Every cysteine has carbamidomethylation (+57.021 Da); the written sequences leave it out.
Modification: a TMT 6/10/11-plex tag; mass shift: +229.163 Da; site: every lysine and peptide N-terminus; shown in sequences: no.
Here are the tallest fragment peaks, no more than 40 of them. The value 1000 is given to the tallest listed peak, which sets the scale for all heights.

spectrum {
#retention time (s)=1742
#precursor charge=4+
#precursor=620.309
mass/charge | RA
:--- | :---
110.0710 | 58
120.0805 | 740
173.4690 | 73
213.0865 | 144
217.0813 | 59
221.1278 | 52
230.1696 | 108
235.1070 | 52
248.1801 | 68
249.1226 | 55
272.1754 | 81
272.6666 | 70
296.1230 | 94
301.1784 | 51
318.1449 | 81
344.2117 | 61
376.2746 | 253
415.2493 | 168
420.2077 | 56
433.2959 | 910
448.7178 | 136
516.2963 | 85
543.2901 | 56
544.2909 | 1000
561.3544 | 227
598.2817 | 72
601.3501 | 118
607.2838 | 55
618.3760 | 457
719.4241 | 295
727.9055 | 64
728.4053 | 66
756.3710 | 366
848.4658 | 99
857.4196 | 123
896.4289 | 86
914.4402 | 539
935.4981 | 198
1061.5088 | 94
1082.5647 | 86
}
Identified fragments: 376.2746: y1+ +K | 433.2959: y2+ +G | 561.3544: y3+ +Q | 618.3760: y4+ +G | 719.4241: y5+ +T | 848.4658: y6+ +E | 935.4981: y7+ +S | 1082.5647: y8+ +F | 344.2117: b1+ +N | 415.2493: b2+ +A | 544.2909: b3+ +E | 756.3710: b5+ +PD | 857.4196: b6+ +T | 914.4402: b7+ +G | 1061.5088: b8+ +F | 272.6666: y3-NH3++ | 601.3501: y4-NH3+ | 301.1784: y4-NH3++ | 896.4289: b7-H2O+ | 516.2963: a3+ | 213.0865: int(PD) | 217.0813: int(DT) | 221.1278: int(TF-CO) | 235.1070: int(FS) | 249.1226: int(TF) | 120.0805: Imm-F | 230.1696: cleaved tag
Match: NAEPDTGFSTFFSETGQGK, probability 99%
Formula: C104[13C]8H166N24[15N]2O37; Monoisotopic mass: 2477.2116 Da; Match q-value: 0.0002; From protein: Tubulin alpha chain (CTHT_0015250, G0S1Y1); Taxon: Chaetomium thermophilum; Order taken from the database: P4-D5, S9-F11

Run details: This sample is of Thermochaetoides thermophila origin. Sample conditions: strain: CGMCC 3.17990; material: mycelium; medium: CCM medium; time: 3 days growth; temperature: 30, 50 and 55 °C mixed in one TMT set; fraction: 14. Digestion of the proteins employed trypsin. How were the spectra acquired? On Q Exactive Plus, using HCD.